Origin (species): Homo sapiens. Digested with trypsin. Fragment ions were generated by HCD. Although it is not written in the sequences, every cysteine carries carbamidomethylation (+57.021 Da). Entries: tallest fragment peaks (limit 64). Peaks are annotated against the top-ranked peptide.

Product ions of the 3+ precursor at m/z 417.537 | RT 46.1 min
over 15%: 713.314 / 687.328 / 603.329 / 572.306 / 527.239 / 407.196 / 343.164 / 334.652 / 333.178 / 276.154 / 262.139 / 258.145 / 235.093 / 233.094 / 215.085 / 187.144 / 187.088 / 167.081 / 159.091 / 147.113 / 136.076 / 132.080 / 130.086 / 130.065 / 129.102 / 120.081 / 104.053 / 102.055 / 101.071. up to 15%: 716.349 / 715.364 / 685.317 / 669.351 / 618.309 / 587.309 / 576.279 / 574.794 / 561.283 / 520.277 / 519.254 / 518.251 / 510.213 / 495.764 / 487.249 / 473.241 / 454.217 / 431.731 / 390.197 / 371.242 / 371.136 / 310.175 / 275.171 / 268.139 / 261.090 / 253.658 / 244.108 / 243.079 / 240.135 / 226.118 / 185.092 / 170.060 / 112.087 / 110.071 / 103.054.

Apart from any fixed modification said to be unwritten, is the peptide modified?
No reportable modification.

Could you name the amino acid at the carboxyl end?
K = lysine.

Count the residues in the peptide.
It contains 9 residues.

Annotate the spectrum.
y1	147.113
y2	276.154
y3	407.196
y4	520.277
y6(2+)	431.731
y7(2+)	495.764
y8(2+)	561.283
b2	261.090
y1-H2O	129.102
y1-NH3	130.086
y2-H2O	258.145
y7-NH3(2+)	487.249
b2-H2O	243.079
b3-H2O	371.136
b4-H2O	527.239
b5-H2O	713.314
a1	102.055
a2	233.094
RWIM internal	587.309
Imm-Q	101.071
Imm-M	104.053
Imm-R-NH3	112.087
Imm-W	159.091

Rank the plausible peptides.
EMQRWIMEK 99%